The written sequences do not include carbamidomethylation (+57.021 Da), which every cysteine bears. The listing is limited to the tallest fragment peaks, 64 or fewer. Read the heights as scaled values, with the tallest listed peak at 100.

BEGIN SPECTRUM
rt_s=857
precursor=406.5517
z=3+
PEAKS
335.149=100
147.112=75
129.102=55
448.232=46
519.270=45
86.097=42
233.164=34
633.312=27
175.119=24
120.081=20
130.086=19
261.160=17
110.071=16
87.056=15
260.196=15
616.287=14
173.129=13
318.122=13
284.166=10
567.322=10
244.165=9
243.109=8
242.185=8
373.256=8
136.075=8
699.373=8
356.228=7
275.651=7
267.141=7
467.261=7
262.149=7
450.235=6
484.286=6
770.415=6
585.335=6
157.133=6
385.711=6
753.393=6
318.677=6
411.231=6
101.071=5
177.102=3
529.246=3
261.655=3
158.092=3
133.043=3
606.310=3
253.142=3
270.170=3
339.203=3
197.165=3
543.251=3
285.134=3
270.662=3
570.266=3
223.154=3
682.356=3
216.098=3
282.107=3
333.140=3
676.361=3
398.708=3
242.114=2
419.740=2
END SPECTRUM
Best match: KINQTNAICR [firm, 99%]
Monoisotopic mass: 1216.6346 Da | Error: -1.1 ppm | Intensity explained: 53% | Species: Nasonia vitripennis
Peak annotations: {"y1": 175.12, "y2": 335.15, "y3": 448.23, "y4": 519.27, "y5": 633.31, "b2": 242.19, "b3": 356.23, "b4": 484.29, "b5": 585.34, "b6": 699.37, "b7": 770.42, "b7²⁺": 385.71, "y1-NH3": 158.09, "y2-NH3": 318.12, "y5-NH3": 616.29, "b3-NH3": 339.20, "b4-NH3": 467.26, "b5-H2O": 567.32, "b5-H2O²⁺": 284.17, "b6-NH3": 682.36, "b7-NH3": 753.39, "internal TN": 216.10, "internal NQ": 243.11, "imm. L/I": 86.10, "imm. N": 87.06, "imm. Q": 101.07, "imm. C(cam)": 133.04}

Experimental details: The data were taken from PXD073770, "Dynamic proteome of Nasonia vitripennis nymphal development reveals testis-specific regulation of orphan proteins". The sample was prepared from Nasonia vitripennis. Protease used: trypsin. Measurements were performed with Q Exactive HF as the instrument.